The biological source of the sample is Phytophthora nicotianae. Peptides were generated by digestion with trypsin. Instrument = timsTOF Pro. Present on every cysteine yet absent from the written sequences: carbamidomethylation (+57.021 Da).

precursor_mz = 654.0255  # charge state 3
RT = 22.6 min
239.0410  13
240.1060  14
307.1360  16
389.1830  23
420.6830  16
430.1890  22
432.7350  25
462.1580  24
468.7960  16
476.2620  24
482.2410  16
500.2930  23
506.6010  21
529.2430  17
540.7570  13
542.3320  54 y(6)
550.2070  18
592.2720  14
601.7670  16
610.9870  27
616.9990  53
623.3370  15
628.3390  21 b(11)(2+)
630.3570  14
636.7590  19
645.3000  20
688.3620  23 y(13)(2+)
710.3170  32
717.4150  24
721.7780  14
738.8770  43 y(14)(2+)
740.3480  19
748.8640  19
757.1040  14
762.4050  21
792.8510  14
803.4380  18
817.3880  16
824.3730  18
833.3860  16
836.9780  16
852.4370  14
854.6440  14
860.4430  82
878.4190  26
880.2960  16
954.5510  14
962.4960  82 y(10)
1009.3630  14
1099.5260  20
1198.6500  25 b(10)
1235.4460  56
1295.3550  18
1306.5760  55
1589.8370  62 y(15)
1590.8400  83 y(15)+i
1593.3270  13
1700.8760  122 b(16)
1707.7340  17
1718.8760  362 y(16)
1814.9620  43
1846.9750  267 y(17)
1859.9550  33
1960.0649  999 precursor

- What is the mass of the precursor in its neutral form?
  That works out to 1959.055 Da: (m/z − 1.00728) × 3.

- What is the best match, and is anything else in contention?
  IKEITYLHAEGYPGGALK
Reliability: 99%
Other contenders: none

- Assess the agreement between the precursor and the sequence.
  The m/z calculates to 654.0228, so the error is +4.1 ppm.

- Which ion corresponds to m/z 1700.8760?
  Peak at m/z 1700.8760, assigned b(16): the first 16 residues (IKEITYLHAEGYPGGA), charge 1+.